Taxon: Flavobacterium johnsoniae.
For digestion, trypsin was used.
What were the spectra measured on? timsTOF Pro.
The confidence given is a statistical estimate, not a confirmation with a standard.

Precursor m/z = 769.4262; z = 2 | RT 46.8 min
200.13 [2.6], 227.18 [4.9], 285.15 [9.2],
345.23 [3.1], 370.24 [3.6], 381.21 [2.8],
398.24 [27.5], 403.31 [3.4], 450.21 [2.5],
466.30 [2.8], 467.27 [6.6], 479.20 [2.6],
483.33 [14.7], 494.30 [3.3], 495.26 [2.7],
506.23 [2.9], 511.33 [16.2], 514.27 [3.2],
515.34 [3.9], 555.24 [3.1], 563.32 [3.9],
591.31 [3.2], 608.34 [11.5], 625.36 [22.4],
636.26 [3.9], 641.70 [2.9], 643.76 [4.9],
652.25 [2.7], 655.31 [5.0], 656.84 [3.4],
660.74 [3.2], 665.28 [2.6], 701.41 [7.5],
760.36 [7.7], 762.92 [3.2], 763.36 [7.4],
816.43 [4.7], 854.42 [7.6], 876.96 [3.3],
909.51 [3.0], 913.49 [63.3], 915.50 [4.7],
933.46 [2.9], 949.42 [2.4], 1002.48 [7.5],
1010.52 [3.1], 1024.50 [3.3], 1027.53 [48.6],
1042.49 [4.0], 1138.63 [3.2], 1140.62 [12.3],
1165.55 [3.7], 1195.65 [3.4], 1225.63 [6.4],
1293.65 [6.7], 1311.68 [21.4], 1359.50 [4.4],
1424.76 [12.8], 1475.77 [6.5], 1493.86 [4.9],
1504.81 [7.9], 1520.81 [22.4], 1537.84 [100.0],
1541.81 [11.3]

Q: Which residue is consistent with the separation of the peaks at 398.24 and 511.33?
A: The residue matching the gap of 113.09 is leucine or isoleucine (L/I), residue mass 113.08.

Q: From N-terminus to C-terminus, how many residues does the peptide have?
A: The peptide is 14 residues long.

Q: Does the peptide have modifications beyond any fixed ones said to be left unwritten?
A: No modifications to list.

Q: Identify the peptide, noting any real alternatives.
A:
* IIGNINPDWIGGIR | 0.99

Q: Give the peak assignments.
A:
| m/z | ion |
|---|---|
| 227.18 | b2 |
| 381.21 | b4-NH3 |
| 398.24 | b4 |
| 483.33 | a5 |
| 494.30 | b5-NH3 |
| 511.33 | b5 |
| 514.27 | y9^2 |
| 515.34 | y5 |
| 608.34 | b6-NH3 |
| 625.36 | b6 |
| 701.41 | y6 |
| 816.43 | y7 |
| 913.49 | y8 |
| 1010.52 | y9-NH3 |
| 1027.53 | y9 |
| 1140.62 | y10 |
| 1293.65 | y12-H2O |
| 1311.68 | y12 |
| 1424.76 | y13 |

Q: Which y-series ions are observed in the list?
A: y5, y6, y7, y8, y9, y10, y12 and y13.